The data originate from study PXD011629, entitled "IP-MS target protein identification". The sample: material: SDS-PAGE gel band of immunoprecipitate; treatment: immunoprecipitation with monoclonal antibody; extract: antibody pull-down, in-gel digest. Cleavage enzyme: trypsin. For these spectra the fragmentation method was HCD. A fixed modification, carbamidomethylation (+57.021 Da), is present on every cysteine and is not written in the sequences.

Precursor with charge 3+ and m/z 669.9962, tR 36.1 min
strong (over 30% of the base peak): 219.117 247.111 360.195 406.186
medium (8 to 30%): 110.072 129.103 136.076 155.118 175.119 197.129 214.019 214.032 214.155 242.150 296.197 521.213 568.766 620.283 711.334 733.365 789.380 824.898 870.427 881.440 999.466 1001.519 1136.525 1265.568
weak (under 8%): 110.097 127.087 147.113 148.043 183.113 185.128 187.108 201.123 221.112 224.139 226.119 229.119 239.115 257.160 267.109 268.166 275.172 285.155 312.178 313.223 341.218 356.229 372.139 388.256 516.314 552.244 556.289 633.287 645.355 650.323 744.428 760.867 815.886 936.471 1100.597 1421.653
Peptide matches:
1. M(+15.99)VLAGVGVEHEHLVDCAR [99%]
Modified residues: oxidation on M1; Matched intensity: 70%; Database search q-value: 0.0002; Protein: Mitochondrial-processing peptidase subunit alpha (PMPCA, Q10713); Precursor neutral mass: 2006.967 Da; Order not shown by the fragments: M1-V2, G7-V8, C16-A17
Fragment ions:
110.07  imm(H)
175.12  y(1)+
183.11  b(2)-CH4SO+
185.13  int. LA
201.12  int. VE-CO
219.12  a(2)+
229.12  int. VE
239.12  int. EH-CO
242.15  int. LAG
247.11  b(2)+
267.11  int. EH
285.16  int. AGVG
296.20  b(3)-CH4SO+
341.22  int. VLAG
360.20  b(3)+
406.19  y(3)+
521.21  y(4)+
568.77  y(9)++
620.28  y(5)+
633.29  y(10)++
711.33  y(12)++
733.37  y(6)+
760.87  y(13)++
789.38  y(14)++
815.89  y(15)-H2O++
824.90  y(15)++
870.43  y(7)+
881.44  y(16)++
999.47  y(8)+
1136.53  y(9)+
1265.57  y(10)+
1421.65  y(12)+